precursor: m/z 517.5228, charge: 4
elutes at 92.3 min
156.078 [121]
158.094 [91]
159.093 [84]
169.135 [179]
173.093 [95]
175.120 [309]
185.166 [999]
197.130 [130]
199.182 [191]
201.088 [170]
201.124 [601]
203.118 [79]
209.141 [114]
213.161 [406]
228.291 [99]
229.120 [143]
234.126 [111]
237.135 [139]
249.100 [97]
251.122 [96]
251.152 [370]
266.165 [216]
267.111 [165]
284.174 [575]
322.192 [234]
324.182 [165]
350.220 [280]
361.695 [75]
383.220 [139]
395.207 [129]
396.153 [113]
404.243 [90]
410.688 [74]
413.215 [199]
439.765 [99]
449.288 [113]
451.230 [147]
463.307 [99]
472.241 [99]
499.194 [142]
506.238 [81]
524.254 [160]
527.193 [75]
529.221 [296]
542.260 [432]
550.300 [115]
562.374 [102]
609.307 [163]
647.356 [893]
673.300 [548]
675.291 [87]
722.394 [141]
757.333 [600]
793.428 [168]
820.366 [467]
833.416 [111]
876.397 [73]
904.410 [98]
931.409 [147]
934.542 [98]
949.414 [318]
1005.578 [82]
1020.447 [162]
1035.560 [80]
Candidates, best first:
* IVLHVKEDLAEFMEEHK, probability 99%
PTMs: none
Molecular formula: C93H147N23O28S
Monoisotopic mass: 2066.0507 Da
Precursor mass error: +5.5 ppm
Bonds covered: 11 of 16
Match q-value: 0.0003
Precursor neutral mass: 2066.062 Da
Order not fixed by the main ion series: I1-V2, L3-H4, K6-D8, H16-K17
Peaks accounted for:
156.078 [121] [?]
158.094 [91] [?]
159.093 [84] [?]
169.135 [179] [?]
173.093 [95] [?]
175.120 [309] [?]
185.166 [999] [a2]
197.130 [130] [?]
199.182 [191] [?]
201.088 [170] [?]
201.124 [601] [?]
203.118 [79] [?]
209.141 [114] [?]
213.161 [406] [b2]
228.291 [99] [?]
229.120 [143] [?]
234.126 [111] [?]
237.135 [139] [?]
249.100 [97] [?]
251.122 [96] [?]
251.152 [370] [?]
266.165 [216] [y2-H2O]
267.111 [165] [?]
284.174 [575] [y2]
322.192 [234] [?]
324.182 [165] [?]
350.220 [280] [internal-VLH]
361.695 [75] [?]
383.220 [139] [?]
395.207 [129] [y3-H2O]
396.153 [113] [internal-EEH]
404.243 [90] [?]
410.688 [74] [y6^2+]
413.215 [199] [y3]
439.765 [99] [?]
449.288 [113] [internal-VLHV]
451.230 [147] [?]
463.307 [99] [b4]
472.241 [99] [internal-VKED]
499.194 [142] [?]
506.238 [81] [?]
524.254 [160] [y4-H2O]
527.193 [75] [internal-MEEH]
529.221 [296] [?]
542.260 [432] [y4]
550.300 [115] [?]
562.374 [102] [b5]
609.307 [163] [?]
647.356 [893] [?]
673.300 [548] [y5]
675.291 [87] [?]
722.394 [141] [?]
757.333 [600] [?]
793.428 [168] [?]
820.366 [467] [y6]
833.416 [111] [?]
876.397 [73] [?]
904.410 [98] [?]
931.409 [147] [y7-H2O]
934.542 [98] [b8]
949.414 [318] [y7]
1005.578 [82] [?]
1020.447 [162] [y8]
1035.560 [80] [?]

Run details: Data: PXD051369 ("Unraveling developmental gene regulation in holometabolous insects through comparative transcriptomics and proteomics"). Biological source: Bombyx mori. Sample details: material: whole animal; time: egg, freshly laid (white); stage: egg. Digestion was done with trypsin. Spectra were recorded on Orbitrap Exploris 480 using HCD fragmentation.